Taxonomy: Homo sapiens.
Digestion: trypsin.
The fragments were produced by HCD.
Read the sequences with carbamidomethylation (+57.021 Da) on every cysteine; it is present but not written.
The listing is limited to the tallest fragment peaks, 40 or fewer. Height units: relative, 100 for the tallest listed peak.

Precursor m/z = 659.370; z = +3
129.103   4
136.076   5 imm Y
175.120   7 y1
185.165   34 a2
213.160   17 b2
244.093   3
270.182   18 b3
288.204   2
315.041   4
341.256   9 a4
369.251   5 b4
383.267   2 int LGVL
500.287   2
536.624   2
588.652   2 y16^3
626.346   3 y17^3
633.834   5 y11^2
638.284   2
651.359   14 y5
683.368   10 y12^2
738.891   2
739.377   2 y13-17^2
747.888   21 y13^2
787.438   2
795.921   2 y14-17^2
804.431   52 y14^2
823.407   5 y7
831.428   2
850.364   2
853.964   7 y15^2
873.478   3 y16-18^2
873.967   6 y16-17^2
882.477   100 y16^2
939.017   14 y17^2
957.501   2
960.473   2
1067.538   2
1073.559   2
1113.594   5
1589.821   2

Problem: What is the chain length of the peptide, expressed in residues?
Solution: The peptide has 18 residues.

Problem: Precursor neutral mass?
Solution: From (m/z − 1.00728) × 3 we get 1975.088 Da.

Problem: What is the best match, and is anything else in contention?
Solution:
- VLGVLEVSRSIGDGQYKR 99%